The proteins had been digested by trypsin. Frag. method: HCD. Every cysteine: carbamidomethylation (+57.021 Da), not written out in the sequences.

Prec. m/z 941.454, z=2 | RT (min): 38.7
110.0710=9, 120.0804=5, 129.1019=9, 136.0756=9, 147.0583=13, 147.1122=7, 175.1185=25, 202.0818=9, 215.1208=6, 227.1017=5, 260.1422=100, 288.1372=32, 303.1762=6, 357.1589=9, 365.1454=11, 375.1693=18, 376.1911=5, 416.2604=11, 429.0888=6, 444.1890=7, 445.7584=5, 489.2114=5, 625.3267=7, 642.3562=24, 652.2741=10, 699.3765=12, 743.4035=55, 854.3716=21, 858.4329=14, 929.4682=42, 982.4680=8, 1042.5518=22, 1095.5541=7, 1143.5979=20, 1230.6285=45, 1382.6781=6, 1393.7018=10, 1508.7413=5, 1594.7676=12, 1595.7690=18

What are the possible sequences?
{"(carb)-MLSNYSTIADTPEIQR": "99%"}

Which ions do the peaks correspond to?
imm Y = 136.0756, a1 = 147.0583, y1 = 175.1185, int SN = 202.0818, int PE = 227.1017, a2 = 260.1422, b2 = 288.1372, y2 = 303.1762, b3-H2O = 357.1589, int SNY = 365.1454, b3 = 375.1693, y3 = 416.2604, b4 = 489.2114, y5-NH3 = 625.3267, y5 = 642.3562, b5 = 652.2741, y6 = 743.4035, y7 = 858.4329, y8 = 929.4682, y9 = 1042.5518, y10 = 1143.5979, y11 = 1230.6285, y12 = 1393.7018, y14 = 1594.7676, y14 M+1 = 1595.7690

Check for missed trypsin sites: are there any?
There are none.

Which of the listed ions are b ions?
b2, b3, b4 and b5.

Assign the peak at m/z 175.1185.
m/z 175.1185 represents y1, namely the last residue (R), charge 1+.